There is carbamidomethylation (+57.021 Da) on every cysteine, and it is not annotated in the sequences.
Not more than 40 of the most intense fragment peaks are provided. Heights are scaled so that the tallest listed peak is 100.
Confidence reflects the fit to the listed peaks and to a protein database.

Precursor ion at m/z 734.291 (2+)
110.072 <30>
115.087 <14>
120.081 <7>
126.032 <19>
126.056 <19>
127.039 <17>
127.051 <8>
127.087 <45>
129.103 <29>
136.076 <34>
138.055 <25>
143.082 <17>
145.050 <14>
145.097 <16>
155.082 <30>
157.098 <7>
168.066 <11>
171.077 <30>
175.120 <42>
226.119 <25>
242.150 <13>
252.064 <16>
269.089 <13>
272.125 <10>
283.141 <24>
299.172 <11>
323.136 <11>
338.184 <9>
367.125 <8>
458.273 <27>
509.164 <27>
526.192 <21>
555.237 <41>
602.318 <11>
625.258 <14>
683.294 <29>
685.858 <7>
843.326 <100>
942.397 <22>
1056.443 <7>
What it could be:
  [-17.0265]-QEGNNVCQGCYR, very high
Mods: cyclisation to pyroglutamate on the N-terminus
Monoisotopic mass: 1466.5667 Da
Cleavages seen: 7 of 11
Protein: Prickle-like protein 3 (A0A913XBK8)
Residues: 479-490
Taxon: Exaiptasia diaphana
Residues whose order the peaks leave open: Q1-N4, G9-C10
Identified fragments: immonium Y at 136.076; y1 at 175.120; y2 at 338.184; b5-NH3 at 509.164; b5 at 526.192; y4 at 555.237; b6 at 625.258; y5 at 683.294; y6 at 843.326; y7 at 942.397; y8 at 1056.443

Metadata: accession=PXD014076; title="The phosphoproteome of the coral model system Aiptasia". The sample derives from Exaiptasia diaphana. Recorded for this sample: material: whole anemones; extract: TiO2 phosphopeptide enrichment after high pH fractionation. The proteins underwent trypsin digestion. These are deconvoluted peaks, so an ion of higher charge, the precursor included, can appear at its 1+ m/z.